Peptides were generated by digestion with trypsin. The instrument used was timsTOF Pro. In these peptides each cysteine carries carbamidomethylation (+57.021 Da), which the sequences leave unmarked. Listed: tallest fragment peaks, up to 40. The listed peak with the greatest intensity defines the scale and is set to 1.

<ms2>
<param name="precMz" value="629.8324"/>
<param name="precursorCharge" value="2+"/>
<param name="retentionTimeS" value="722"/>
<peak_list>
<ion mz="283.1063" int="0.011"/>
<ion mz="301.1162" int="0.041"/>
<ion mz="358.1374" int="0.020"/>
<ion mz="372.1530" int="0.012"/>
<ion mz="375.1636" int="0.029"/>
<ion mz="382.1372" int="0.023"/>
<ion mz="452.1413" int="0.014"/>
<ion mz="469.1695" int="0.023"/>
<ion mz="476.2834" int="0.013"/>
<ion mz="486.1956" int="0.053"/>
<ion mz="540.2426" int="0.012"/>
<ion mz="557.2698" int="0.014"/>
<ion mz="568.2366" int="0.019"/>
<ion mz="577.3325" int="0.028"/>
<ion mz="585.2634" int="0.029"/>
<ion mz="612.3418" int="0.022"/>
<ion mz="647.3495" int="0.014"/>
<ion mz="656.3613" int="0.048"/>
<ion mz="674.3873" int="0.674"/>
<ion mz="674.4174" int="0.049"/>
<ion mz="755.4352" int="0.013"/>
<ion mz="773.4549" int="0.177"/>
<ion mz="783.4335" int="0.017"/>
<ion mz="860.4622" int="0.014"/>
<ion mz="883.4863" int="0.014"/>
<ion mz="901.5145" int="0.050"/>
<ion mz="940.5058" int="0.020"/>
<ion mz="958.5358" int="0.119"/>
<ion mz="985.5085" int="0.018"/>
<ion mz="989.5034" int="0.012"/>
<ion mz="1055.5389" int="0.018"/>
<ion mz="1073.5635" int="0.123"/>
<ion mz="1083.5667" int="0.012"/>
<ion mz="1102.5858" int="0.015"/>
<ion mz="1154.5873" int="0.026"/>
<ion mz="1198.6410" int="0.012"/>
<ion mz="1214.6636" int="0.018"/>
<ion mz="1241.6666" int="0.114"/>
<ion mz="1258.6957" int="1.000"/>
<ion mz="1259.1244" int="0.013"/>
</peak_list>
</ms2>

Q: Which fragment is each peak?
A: 283.1063 b3-H2O+, 301.1162 b3+, 358.1374 b4+, 372.1530 internal ADGQ, 469.1695 b5-NH3+, 476.2834 y4+, 486.1956 b5+, 557.2698 a6+, 568.2366 b6-NH3+, 577.3325 y5+, 585.2634 b6+, 674.3873 y6+, 773.4549 y7+, 901.5145 y8+, 958.5358 y9+, 1073.5635 y10+

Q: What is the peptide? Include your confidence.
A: NADGQVPTSTLR, probability 90%